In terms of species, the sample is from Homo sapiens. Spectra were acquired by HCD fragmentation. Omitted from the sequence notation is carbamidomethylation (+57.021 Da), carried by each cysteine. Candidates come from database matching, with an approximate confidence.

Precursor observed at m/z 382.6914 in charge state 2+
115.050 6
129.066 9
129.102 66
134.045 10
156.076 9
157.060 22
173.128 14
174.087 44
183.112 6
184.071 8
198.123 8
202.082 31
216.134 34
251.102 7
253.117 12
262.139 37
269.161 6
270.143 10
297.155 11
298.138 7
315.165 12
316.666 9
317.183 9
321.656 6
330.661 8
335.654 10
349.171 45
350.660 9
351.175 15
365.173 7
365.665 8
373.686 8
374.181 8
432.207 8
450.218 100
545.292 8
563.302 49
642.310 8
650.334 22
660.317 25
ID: NSLTSKD
How sure: 99%
Next best: none close
Mods: none
Chemical formula: C30H53N9O14
Theoretical neutral mass: 763.3712 Da
Error: -3.9 ppm
Organism: Homo sapiens
Measured neutral mass: 763.368 Da
Order not fixed by the main ion series: none
Fragment annotation:
134.045	y1
174.087	a2
184.071	b2-H2O
198.123	int. SK-H2O
202.082	b2
216.134	int. SK
262.139	y2
297.155	b3-H2O
298.138	b3-NH3
315.165	b3
316.666	y6-H2O++
317.183	int. TSK
349.171	y3
373.686	prec-H2O++
374.181	prec-NH3++
432.207	y4-H2O
450.218	y4
545.292	y5-H2O
563.302	y5
650.334	y6